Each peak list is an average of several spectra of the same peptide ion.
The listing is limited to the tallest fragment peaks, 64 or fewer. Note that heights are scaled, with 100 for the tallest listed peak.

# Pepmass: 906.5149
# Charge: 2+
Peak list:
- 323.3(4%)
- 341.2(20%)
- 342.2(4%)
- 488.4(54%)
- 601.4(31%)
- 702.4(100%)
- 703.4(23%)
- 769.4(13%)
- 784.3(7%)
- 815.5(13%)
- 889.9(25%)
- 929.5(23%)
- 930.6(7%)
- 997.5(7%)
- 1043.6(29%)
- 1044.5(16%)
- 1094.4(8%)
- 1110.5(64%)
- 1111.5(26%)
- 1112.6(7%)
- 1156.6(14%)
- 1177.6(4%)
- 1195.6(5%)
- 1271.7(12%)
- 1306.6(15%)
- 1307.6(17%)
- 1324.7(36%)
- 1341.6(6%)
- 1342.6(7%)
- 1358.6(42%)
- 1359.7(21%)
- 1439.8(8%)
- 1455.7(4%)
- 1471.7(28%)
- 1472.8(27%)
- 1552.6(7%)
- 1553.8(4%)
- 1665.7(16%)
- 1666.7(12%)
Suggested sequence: NLIISDINNITLNNIK (confidence 0.99)
Formula: C79H138N22O26
Order not fixed by the main ion series: N1-I3
Fragment annotation: 323.3 -> b3-H2O | 341.2 -> b3 | 488.4 -> y4 | 601.4 -> y5 | 702.4 -> y6 | 703.4 -> y6 isotope | 769.4 -> b7 | 815.5 -> y7 | 929.5 -> y8 | 930.6 -> y8 isotope | 997.5 -> b9 | 1043.6 -> y9 | 1044.5 -> y9 isotope | 1110.5 -> b10 | 1111.5 -> b10 isotope | 1156.6 -> y10 | 1271.7 -> y11 | 1306.6 -> b12-H2O | 1307.6 -> b12-NH3 | 1324.7 -> b12 | 1341.6 -> y12-NH3 | 1358.6 -> y12 | 1359.7 -> y12 isotope | 1471.7 -> y13 | 1472.8 -> y13 isotope | 1552.6 -> b14 | 1553.8 -> b14 isotope | 1665.7 -> b15 | 1666.7 -> b15 isotope

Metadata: Organism of origin: Plasmodium falciparum. Frag. method: CID. Fragment m/z values are accurate only to about 0.5.